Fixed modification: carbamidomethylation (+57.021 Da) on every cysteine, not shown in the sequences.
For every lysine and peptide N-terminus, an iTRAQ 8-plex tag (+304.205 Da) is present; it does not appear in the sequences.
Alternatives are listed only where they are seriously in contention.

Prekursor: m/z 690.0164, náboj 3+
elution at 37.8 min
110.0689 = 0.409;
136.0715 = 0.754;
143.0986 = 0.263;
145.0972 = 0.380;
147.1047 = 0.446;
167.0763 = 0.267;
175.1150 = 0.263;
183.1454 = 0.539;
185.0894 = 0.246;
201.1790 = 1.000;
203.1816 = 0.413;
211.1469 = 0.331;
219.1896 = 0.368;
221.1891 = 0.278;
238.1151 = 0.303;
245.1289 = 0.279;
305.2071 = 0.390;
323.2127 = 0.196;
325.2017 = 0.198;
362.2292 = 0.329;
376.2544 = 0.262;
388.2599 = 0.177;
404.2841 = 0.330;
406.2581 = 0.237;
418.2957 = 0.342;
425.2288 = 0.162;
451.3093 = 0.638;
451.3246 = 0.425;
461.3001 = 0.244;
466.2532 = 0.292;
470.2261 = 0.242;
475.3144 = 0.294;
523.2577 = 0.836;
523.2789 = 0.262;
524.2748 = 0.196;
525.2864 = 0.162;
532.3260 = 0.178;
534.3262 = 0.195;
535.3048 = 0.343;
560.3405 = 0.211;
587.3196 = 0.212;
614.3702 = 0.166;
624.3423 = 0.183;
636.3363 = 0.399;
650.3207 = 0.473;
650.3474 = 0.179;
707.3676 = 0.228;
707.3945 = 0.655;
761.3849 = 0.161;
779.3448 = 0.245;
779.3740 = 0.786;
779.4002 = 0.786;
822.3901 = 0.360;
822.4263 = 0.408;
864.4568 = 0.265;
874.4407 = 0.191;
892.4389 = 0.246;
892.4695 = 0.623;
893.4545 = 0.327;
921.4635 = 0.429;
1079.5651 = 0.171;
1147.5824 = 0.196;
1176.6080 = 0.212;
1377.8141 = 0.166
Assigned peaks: y5+ (523.2577); y6+ (636.3363); y7+ (707.3945); y8+ (822.4263); y9+ (921.4635); y11+ (1079.5651); y12+ (1176.6080); b1+ (406.2581); b2+ (535.3048); b3+ (650.3207); b4+ (779.3740); b5+ (892.4695); b8+ (1147.5824); y2-NH3+ (245.1289); b5-H2O+ (874.4407); internal PSAVD (470.2261)
What it could be:
- TEN[Deamidated]ELPSAVDALGGFSR (secure)
Mods: deamidation on N3
Calculated mass: 2067.0427 Da
Precursor error: -7.4 ppm
Explained intensity: 30%
Bonds covered: 11 of 16
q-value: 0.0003

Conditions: The specimen is from Arachis hypogaea. Recorded for this sample: run type: fraction series; material: shell; extract: high-pH reversed-phase peptide fraction; itraq channels: mixed treatment conditions. Protease used: trypsin. Run on TripleTOF 5600.